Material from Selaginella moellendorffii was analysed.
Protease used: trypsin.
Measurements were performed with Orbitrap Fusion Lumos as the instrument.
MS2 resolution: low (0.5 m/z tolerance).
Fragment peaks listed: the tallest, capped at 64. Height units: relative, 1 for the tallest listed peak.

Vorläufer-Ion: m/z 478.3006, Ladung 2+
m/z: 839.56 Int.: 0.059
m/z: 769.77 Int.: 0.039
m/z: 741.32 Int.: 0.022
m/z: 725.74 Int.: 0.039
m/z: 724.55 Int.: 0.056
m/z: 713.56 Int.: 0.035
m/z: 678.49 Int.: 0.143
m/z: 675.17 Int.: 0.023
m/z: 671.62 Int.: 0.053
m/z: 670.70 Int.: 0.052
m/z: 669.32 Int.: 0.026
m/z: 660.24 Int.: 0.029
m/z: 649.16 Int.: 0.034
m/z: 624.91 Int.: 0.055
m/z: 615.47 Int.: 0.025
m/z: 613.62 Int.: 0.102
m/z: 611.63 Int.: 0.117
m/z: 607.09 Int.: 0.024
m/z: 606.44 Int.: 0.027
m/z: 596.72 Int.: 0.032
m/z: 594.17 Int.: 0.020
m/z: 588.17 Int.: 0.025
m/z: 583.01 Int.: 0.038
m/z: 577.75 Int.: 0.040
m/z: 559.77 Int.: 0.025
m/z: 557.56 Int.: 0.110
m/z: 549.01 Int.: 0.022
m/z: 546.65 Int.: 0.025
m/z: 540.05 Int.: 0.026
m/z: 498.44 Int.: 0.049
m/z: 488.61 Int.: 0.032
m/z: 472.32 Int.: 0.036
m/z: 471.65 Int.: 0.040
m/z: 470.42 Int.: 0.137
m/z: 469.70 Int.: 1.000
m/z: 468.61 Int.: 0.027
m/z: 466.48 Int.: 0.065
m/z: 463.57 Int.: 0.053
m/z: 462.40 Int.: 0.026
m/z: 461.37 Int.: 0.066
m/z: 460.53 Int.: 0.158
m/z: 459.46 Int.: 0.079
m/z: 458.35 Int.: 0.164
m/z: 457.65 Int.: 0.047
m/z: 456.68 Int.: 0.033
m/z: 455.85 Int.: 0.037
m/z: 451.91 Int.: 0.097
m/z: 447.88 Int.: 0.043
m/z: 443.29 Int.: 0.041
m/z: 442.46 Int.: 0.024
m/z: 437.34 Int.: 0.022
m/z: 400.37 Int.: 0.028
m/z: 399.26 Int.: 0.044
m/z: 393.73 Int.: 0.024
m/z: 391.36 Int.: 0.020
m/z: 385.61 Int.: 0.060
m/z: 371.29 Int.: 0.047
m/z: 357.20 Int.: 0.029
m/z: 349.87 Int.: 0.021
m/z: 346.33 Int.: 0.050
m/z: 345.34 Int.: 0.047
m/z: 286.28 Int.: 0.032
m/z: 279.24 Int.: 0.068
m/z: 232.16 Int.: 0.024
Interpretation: GEVLVLIGR
Confidence: confident
Modifications: none; Elemental formula: C43H78N12O12; Explained intensity: 40%; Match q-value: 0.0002; Stretches of unproven order: G1-V3, G8-R9
What each peak is: {"y2": 232.16, "b3": 286.28, "y3": 345.34, "b4": 399.26, "y4": 458.35, "precursor-H2O^2+": 469.70, "b5": 498.44, "y5": 557.56, "b6": 611.63, "b7": 724.55}